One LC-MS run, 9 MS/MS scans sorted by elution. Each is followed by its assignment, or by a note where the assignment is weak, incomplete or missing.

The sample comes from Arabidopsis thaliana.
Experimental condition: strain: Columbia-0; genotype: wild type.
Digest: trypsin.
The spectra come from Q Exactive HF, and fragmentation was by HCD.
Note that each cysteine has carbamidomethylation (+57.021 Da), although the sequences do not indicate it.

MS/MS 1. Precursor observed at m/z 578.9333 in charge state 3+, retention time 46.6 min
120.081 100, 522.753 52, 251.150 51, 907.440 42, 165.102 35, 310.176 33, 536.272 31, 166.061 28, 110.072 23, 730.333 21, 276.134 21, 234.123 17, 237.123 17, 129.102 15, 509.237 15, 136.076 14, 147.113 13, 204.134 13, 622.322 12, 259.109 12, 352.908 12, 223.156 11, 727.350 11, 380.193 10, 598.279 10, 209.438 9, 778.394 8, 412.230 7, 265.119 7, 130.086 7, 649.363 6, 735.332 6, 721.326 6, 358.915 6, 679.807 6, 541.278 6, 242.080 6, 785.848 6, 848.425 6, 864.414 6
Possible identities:
1. FQTYTETHWEAHGK [almost certain, 99%]
Formula: C79H107N21O24; Matched intensity: 41%; Neutral mass: 1733.778 Da
Ion assignments: 110.072 Imm-H | 120.081 Imm-F | 129.102 y1-H2O | 130.086 y1-NH3 | 136.076 Imm-Y | 147.113 y1 | 204.134 y2 | 259.109 b2-NH3 | 276.134 b2 | 412.230 y4 | 541.278 y5 | 598.279 y10++ | 679.807 y11++ | 721.326 y12-H2O++ | 727.350 y6 | 730.333 y12++ | 785.848 b13-H2O++ | 864.414 y7

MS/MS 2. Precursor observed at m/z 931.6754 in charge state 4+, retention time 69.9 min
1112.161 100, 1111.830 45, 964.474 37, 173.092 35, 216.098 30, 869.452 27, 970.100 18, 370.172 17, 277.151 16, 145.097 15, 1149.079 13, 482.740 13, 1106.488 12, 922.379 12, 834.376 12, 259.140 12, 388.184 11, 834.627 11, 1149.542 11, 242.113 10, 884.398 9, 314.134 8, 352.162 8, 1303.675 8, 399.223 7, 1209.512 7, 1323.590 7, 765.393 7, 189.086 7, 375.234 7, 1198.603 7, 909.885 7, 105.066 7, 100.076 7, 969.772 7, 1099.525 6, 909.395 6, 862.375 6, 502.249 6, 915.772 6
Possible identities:
1. ATSQPDTIYVQVGDANKDHSCWERPEDMDTVR picked at isotope +3 [about even, 60%]
Neutral mass: 3722.672 Da (M+3 peak)
Ion assignments: 145.097 a2 | 173.092 b2 | 242.113 b3-H2O | 314.134 PDT internal | 370.172 b4-H2O | 375.234 y3 | 388.184 b4 | 909.395 y14++ | 969.772 y24+++ | 970.100 y24+++ isotope | 1111.830 y28+++ | 1112.161 y28+++ isotope | 1209.512 y20++ | 1303.675 b12

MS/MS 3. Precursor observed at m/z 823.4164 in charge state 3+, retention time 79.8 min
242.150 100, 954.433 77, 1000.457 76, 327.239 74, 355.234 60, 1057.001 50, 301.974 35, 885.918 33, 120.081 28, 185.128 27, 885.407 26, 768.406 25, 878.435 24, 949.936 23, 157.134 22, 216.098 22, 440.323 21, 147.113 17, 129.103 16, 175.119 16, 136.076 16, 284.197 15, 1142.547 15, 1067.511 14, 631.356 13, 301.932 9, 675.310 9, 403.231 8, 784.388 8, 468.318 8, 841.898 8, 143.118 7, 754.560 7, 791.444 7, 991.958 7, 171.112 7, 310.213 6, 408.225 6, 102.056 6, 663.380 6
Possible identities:
1. LAGLLTESDIDSEFAHHQTGVAR picked at isotope +1 [almost certain, 99%]
Formula: C106H167N31O37; Matched intensity: 65%; Protein: L-cysteine desulfhydrase (LCD, Q9M1R1); Neutral mass: 2467.227 Da (M+1 peak)
Ion assignments: 102.056 Imm-E | 120.081 Imm-F | 143.118 GL-CO internal | 157.134 a2 | 171.112 GL internal | 175.119 y1 | 185.128 b2 | 242.150 b3 | 284.197 GLL internal | 327.239 a4 | 355.234 b4 | 440.323 a5 | 468.318 b5 | 631.356 y6 | 768.406 y7 | 784.388 y14++ | 841.898 y15++ | 885.407 y16++ | 949.936 y17++ | 1000.457 y18++ | 1057.001 y19++

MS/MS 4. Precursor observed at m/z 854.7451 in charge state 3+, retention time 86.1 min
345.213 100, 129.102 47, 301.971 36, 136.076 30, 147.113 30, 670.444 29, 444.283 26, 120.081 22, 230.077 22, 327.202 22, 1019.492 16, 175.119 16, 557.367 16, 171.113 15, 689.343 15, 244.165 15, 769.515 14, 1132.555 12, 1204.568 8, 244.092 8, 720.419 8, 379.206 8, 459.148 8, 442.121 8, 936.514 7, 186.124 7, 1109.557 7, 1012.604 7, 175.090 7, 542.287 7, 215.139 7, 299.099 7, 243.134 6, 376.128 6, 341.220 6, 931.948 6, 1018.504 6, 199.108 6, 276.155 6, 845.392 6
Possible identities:
1. GGDNDDDGDM[Oxidation]IGKLENEVIIVPTK picked at isotope +2 [highly likely, 90%]
Formula: C106H174N28O43S; Matched intensity: 62%; Neutral mass: 2561.213 Da (M+2 peak)
Ion assignments: 129.102 y1-H2O | 147.113 y1 | 171.113 IG internal | 186.124 GK internal | 199.108 PT internal | 215.139 LE-CO internal | 230.077 b3 | 243.134 LE internal | 244.092 EN internal | 327.202 y3-H2O | 345.213 y3 | 442.121 b5-NH3 | 444.283 y4 | 459.148 b5 | 557.367 y5 | 670.444 y6 | 720.419 y13++ | 769.515 y7 | 936.514 y17++ | 1012.604 y9

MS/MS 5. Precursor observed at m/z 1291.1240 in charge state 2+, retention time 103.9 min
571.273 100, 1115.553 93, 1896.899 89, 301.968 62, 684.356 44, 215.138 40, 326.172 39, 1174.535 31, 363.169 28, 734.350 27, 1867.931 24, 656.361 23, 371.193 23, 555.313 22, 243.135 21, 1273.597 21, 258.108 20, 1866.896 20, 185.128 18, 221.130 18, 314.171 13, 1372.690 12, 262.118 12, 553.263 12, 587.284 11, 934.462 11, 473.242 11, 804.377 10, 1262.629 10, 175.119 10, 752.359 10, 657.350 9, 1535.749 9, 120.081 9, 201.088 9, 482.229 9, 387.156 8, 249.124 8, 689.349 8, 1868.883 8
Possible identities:
1. AIEAEGIPYTYVVSNCSAGFYLR picked at isotope +1 [highly likely, 90%]
Formula: C117H174N28O36S; Matched intensity: 47%; Neutral mass: 2580.233 Da (M+1 peak)
Ion assignments: 120.081 Imm-F | 175.119 y1 | 185.128 b2 | 258.108 AEG internal | 314.171 b3 | 363.169 SAGF internal | 371.193 AEGI internal | 553.263 b6-H2O | 571.273 b6 | 656.361 a7 | 684.356 b7 | 1174.535 y10 | 1273.597 y11 | 1535.749 y13 | 1896.899 y16

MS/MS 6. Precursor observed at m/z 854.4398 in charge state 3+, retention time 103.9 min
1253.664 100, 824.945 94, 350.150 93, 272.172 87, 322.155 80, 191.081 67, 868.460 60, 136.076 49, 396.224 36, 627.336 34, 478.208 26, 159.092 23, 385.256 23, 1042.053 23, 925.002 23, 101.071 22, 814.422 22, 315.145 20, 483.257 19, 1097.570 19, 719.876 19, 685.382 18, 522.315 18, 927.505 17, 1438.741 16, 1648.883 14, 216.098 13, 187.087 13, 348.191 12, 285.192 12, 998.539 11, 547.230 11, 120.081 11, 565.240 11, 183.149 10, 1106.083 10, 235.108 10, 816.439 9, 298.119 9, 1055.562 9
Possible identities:
1. YWQSFLSPLGQPTQIEYHIPR picked at isotope +1 [almost certain, 99%]
Formula: C121H174N30O32; Matched intensity: 89%; Neutral mass: 2560.298 Da (M+1 peak)
Ion assignments: 101.071 Imm-Q | 120.081 Imm-F | 136.076 Imm-Y | 159.092 Imm-W | 216.098 QS internal | 235.108 SF internal | 272.172 y2 | 315.145 WQ internal | 322.155 a2 | 348.191 SFL internal | 350.150 b2 | 385.256 y3 | 396.224 PLGQ internal | 478.208 b3 | 522.315 y4 | 547.230 b4-H2O | 565.240 b4 | 627.336 y10++ | 685.382 y5 | 719.876 y12++ | 814.422 y6 | 816.439 y14-NH3++ | 824.945 y14++ | 868.460 y15++ | 925.002 y16++ | 927.505 y7 | 998.539 y17++ | 1042.053 y18++ | 1055.562 y8 | 1097.570 y19-NH3++ | 1106.083 y19++ | 1253.664 y10 | 1438.741 y12 | 1648.883 y14

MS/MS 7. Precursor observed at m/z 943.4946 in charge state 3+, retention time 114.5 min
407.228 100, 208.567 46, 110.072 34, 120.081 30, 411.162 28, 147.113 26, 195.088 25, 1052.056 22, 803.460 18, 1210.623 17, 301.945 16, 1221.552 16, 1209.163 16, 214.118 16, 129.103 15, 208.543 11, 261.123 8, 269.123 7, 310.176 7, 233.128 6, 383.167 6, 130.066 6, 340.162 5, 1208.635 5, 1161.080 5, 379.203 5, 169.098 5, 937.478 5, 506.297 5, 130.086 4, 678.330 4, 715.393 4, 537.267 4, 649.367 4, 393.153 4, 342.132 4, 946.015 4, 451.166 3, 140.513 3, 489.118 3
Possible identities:
1. HGSEPGLWELDLRPQFPTLFVPYK picked at isotope +2 [highly likely, 90%]
Formula: C135H196N32O35; Matched intensity: 64%; Neutral mass: 2827.462 Da (M+2 peak)
Ion assignments: 110.072 Imm-H | 120.081 Imm-F | 129.103 y1-H2O | 130.086 y1-NH3 | 147.113 y1 | 195.088 b2 | 233.128 PY-CO internal | 261.123 PY internal | 310.176 y2 | 383.167 a4 | 393.153 b4-H2O | 407.228 y3 | 411.162 b4 | 506.297 y4 | 803.460 y13++ | 1161.080 b20++ | 1210.623 b21++ | 1221.552 b11

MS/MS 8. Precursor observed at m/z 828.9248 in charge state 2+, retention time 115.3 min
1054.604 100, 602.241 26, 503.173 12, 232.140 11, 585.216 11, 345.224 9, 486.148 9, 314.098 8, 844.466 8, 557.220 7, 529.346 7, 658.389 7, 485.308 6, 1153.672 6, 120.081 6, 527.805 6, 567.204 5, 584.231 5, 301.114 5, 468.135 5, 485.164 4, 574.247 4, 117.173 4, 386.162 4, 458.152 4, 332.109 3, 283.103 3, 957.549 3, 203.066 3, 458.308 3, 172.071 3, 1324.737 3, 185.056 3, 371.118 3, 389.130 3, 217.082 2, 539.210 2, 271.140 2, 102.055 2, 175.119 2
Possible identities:
1. DSEGNVPLWEAIIGR picked at isotope +1 [almost certain, 99%]
Formula: C73H114N20O24; Matched intensity: 87%; Neutral mass: 1655.835 Da (M+1 peak)
Ion assignments: 102.055 Imm-E | 172.071 GN internal | 175.119 y1 | 185.056 b2-H2O | 203.066 b2 | 217.082 SE internal | 232.140 y2 | 271.140 GNV internal | 283.103 EGN-H2O internal | 301.114 EGN internal | 314.098 b3-H2O | 332.109 b3 | 345.224 y3 | 371.118 b4-H2O | 389.130 b4 | 458.308 y4 | 485.164 b5-H2O | 486.148 b5-NH3 | 503.173 b5 | 527.805 y9++ | 529.346 y5 | 574.247 a6 | 584.231 b6-H2O | 585.216 b6-NH3 | 602.241 b6 | 658.389 y6 | 844.466 y7 | 957.549 y8 | 1054.604 y9 | 1153.672 y10 | 1324.737 y12

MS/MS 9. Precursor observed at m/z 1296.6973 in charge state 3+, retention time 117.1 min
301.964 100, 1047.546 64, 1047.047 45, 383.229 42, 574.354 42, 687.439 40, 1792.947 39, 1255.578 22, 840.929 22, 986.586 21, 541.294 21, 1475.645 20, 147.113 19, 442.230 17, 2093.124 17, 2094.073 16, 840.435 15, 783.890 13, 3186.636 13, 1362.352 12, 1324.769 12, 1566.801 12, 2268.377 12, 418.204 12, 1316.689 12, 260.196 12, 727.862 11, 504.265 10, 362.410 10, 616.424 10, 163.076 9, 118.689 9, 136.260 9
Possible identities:
1. AEIQGNLEERDPTILLPNQSDDISHLALDIGGSLIK picked at isotope +3 [more likely than not, 65%]
2. AEIQGNLEERDPTILLPN[Deamidated]QSDDISHLALDIGGSLIK picked at isotope +2 [less likely, 15%]
3. AEIQGNLEERDPTILLPNQ[Deamidated]SDDISHLALDIGGSLIK picked at isotope +2 [less likely, 5%]
Deamidation and a 13C precursor both add about 1 Da.
Neutral mass: 3887.070 Da (M+3 peak)
Ion assignments (top candidate): 147.113 y1 | 260.196 y2 | 442.230 b4 | 574.354 y6 | 687.439 y7 | 783.890 b14++ | 840.435 b15++ | 986.586 y10 | 1047.047 y20++ | 1047.546 y20++ isotope | 1255.578 b11 | 1792.947 b16